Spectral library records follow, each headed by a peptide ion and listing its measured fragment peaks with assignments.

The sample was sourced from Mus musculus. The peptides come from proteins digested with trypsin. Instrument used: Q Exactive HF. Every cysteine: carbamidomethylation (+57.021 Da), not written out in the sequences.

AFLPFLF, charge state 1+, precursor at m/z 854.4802
115.087 <0.02>
119.049 <0.03>
120.081 <0.20> <Imm-F>
129.103 <0.02>
136.076 <0.03>
159.092 <0.02>
166.086 <0.02> <y1>
169.097 <0.02>
171.149 <0.01>
183.150 <0.02>
191.118 <0.16> <a2>
199.181 <0.02>
211.144 <0.06>
217.134 <0.70>
219.113 <0.20> <b2>
226.119 <0.08>
233.165 <0.11>
243.151 <0.01>
245.129 <1.00>
259.181 <0.01>
261.160 <0.12> <y2-18>
262.157 <0.03>
279.170 <0.15> <y2>
287.174 <0.05>
310.214 <0.01>
314.186 <0.01>
316.166 <0.06>
321.159 <0.03>
330.219 <0.01>
332.196 <0.06> <b3>
358.212 <0.32> <internal FLP>
401.256 <0.01> <a4>
429.251 <0.06> <b4>
434.245 <0.02>
435.239 <0.01>
463.236 <0.03>
477.286 <0.01>
523.291 <0.04> <y4>
548.322 <0.04>
576.328 <0.02>
Confidence: 99%

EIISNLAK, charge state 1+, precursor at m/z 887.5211
129.103 <0.27> <y1-18>
147.113 <0.26> <y1>
175.119 <0.26>
183.113 <0.13> <internal IS-18>
197.129 <0.16>
200.139 <0.20> <y2-18>
201.124 <0.17> <internal IS>
202.082 <0.49> <internal SN>
215.139 <0.77> <a2>
218.150 <0.44> <y2>
225.123 <0.18>
228.135 <0.33> <internal NL>
243.134 <0.99> <b2>
270.145 <0.13>
295.129 <0.15>
297.156 <0.27> <internal ISN-18>
310.213 <0.15>
311.197 <0.16>
315.166 <1.00> <internal ISN>
331.234 <0.35> <y3>
338.208 <0.47>
356.219 <0.35> <b3>
369.178 <0.11>
386.204 <0.14> <internal SNLA>
407.230 <0.14>
425.240 <0.20> <b4-18>
426.195 <0.20>
428.253 <0.34> <y4-17>
444.203 <0.16>
445.277 <0.27> <y4>
515.288 <0.15> <y5-17>
522.253 <0.15>
532.310 <0.62> <y5>
539.283 <0.30> <b5-18>
540.268 <0.22> <b5-17>
557.292 <0.21> <b5>
645.394 <0.23> <y6>
652.368 <0.33> <b6-18>
670.378 <0.20> <b6>
869.508 <0.13> <p-18>
Confidence: 99%

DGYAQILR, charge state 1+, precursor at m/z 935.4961
101.071 <0.02> <Imm-Q>
110.072 <0.07>
129.102 <0.04>
136.076 <0.29> <Imm-Y>
156.113 <0.02>
158.092 <0.06>
175.119 <0.29> <y1>
197.128 <0.02>
200.103 <0.10> <internal AQ>
210.025 <0.15>
214.156 <0.02>
221.091 <0.03> <internal GY>
271.177 <0.08>
288.203 <0.05> <y2>
292.129 <0.02> <internal GYA>
300.117 <0.02>
313.188 <0.04> <internal AQI>
336.119 <0.29> <b3>
363.164 <0.02> <internal YAQ>
384.262 <0.02>
401.287 <0.02> <y3>
404.179 <0.02>
407.154 <0.20> <b4>
420.187 <0.02> <internal GYAQ>
424.183 <0.04>
507.219 <0.02> <a5>
512.320 <0.02> <y4-17>
517.199 <0.02> <b5-18>
518.191 <0.03> <b5-17>
535.217 <0.13> <b5>
603.282 <0.02>
648.304 <0.02> <b6>
708.331 <0.02>
803.444 <0.03> <y7-17>
820.468 <1.00> <y7>
874.479 <0.02>
917.485 <0.02> <p-18>
918.469 <0.12> <p-17>
937.513 <0.02>
956.485 <0.17>
Confidence: 99%

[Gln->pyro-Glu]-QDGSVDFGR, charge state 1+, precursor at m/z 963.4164
112.087 <0.04> <Imm-R-17>
115.087 <0.04>
120.081 <0.05> <Imm-F>
129.103 <0.05>
136.075 <0.02>
158.092 <0.12>
172.108 <0.04>
175.119 <0.22> <y1>
178.054 <0.13>
187.108 <0.02> <internal SV>
197.130 <0.02>
210.026 <0.05>
211.010 <0.04>
215.115 <0.08>
226.119 <0.05>
232.140 <0.02> <y2>
235.109 <0.02> <internal DF-28>
263.104 <0.02> <internal DF>
297.120 <0.06>
302.111 <0.04>
302.139 <0.05>
325.113 <0.03>
343.127 <0.03> <a4>
344.169 <0.02>
353.108 <0.11> <b4-18>
362.181 <0.11>
371.120 <0.13> <b4>
379.209 <1.00> <y3>
424.180 <0.14>
442.197 <0.02>
452.180 <0.09> <b5-18>
470.193 <0.03> <b5>
477.209 <0.07> <y4-17>
494.231 <0.02> <y4>
585.216 <0.06> <b6>
720.330 <0.02> <y7-17>
737.359 <0.39> <y7>
753.924 <0.02>
945.399 <0.04> <p-18>
965.431 <0.04>
Confidence: 99%

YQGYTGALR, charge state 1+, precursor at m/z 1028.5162
110.072 <0.12>
116.071 <0.09>
136.076 <0.72> <Imm-Y>
148.060 <0.12>
158.092 <0.22>
159.077 <0.13> <internal TG>
175.119 <1.00> <y1>
181.097 <0.20>
210.026 <0.25>
230.114 <0.26> <internal TGA>
265.119 <0.11> <internal YT>
271.177 <0.21>
275.102 <0.12>
292.129 <0.59> <b2>
304.129 <0.12> <internal GYT-18>
322.141 <0.17> <internal GYT>
343.196 <0.10> <internal TGAL>
348.155 <0.11>
349.151 <0.53> <b3>
361.150 <0.11>
399.236 <0.15> <y4-17>
415.162 <0.11>
416.261 <0.18> <y4>
422.204 <0.11>
432.189 <0.21>
450.199 <0.22> <internal QGYT>
467.196 <0.14>
472.184 <0.21>
484.223 <0.16>
490.195 <0.13>
500.282 <0.23> <y5-17>
560.241 <0.07>
561.226 <0.14>
720.367 <0.17> <y7-17>
723.306 <0.07> <b7-18>
737.383 <0.15>
966.480 <0.07>
984.495 <0.64>
993.480 <0.40>
1010.499 <0.55> <p-18>
Confidence: 99%